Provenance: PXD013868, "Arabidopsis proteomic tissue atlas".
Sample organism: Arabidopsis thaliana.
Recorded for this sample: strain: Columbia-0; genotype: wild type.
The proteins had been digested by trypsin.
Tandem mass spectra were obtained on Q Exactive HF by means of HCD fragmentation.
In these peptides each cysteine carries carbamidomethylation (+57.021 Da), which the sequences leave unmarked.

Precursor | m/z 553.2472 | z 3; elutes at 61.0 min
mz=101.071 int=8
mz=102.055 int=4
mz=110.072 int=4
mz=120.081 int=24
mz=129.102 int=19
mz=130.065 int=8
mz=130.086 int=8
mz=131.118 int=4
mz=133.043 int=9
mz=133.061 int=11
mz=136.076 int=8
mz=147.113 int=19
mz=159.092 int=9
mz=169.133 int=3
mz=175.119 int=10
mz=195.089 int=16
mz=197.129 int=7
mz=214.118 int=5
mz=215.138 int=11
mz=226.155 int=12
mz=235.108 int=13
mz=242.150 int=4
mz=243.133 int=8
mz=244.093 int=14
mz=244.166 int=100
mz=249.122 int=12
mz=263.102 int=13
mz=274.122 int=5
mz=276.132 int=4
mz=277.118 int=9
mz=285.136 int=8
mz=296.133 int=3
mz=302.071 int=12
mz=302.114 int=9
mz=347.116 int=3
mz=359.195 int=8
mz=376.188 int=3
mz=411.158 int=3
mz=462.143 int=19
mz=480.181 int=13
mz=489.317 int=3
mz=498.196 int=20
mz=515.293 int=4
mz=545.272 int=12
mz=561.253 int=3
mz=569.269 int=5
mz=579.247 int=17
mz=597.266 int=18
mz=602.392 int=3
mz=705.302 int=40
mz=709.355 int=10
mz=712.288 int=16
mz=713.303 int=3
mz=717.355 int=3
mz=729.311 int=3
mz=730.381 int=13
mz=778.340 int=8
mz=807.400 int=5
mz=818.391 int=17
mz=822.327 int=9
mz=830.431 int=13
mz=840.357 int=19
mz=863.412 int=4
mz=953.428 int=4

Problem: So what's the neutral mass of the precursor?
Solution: The calculation (m/z − 1.00728) × 3 returns 1656.720 Da.

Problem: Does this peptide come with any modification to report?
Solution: No, nothing to report.

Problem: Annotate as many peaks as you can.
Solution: immonium Q at 101.071, immonium H at 110.072, y1-H2O at 129.102, y1-NH3 at 130.086, immonium C(cam) at 133.043, y1 at 147.113, immonium W at 159.092, b2 at 195.089, y2-H2O at 226.155, int. QL at 242.150, int. DQ at 244.093, y2 at 244.166, int. LC at 274.122, b3 at 296.133, int. WD at 302.114, int. CW at 347.116, y3 at 359.195, b4 at 411.158, int. CWD at 462.143, b5-H2O at 480.181, b5 at 498.196, y4 at 545.272, a6 at 569.269, b6-H2O at 579.247, b6 at 597.266, y5 at 705.302, b7 at 712.288, y6 at 818.391, b8-H2O at 822.327, b8 at 840.357, b9 at 953.428

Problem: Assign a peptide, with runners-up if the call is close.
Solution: GHTDSVDQLCWDPK [0.99]

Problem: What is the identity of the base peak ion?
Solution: At m/z 244.166: y2, corresponding to the last 2 residues (PK), charge 1+.

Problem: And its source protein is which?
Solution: THO complex subunit 3 (THO3, Q9FKT5), residues 64 to 77; it is shared, with other genes numbering 3.

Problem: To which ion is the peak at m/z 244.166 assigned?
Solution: Peak at m/z 244.166, assigned y2: the last 2 residues (PK), charge 1+.